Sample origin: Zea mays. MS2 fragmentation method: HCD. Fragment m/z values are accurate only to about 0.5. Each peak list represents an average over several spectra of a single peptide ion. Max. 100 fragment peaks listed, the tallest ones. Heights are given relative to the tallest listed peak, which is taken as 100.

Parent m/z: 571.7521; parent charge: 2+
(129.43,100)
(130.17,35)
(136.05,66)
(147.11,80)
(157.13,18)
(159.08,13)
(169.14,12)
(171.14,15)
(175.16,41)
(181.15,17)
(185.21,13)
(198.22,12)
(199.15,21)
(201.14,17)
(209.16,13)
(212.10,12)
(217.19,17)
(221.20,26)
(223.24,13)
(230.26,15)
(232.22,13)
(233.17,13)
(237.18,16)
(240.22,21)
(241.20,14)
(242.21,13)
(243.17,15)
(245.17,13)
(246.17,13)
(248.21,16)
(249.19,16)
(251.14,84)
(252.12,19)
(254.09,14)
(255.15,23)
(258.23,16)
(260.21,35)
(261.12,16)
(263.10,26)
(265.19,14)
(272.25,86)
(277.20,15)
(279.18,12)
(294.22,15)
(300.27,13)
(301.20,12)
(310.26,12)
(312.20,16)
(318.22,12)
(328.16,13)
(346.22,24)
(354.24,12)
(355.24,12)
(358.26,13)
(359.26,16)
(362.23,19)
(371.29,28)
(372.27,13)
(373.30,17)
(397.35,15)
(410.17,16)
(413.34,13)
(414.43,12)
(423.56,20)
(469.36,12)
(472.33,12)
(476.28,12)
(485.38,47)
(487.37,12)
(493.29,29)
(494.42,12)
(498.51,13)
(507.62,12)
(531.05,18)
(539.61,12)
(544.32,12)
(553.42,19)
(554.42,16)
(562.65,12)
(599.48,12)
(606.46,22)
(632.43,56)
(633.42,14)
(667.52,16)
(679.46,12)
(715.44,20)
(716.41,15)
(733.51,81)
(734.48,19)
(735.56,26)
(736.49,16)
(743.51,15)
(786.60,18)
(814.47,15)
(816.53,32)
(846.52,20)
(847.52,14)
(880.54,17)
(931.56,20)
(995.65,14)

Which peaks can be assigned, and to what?
- 175.16: y1
- 272.25: y2
- 371.29: y3
- 485.38: y4
- 632.43: y5
- 733.51: y6
- 880.54: y7
- 995.65: y8
- 263.10: b2
- 410.17: b3
- 157.13: y1-18
- 354.24: y3-17
- 715.44: y6-18
- 245.17: b2-18
- 633.42: y5 13C
- 734.48: y6 13C

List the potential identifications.
M(+15.99)DM(+15.99)TFNVPR
Conf.: 99%

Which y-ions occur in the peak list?
y1, y2, y3, y4, y5, y6, y7 and y8.

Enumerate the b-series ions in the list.
b2 and b3.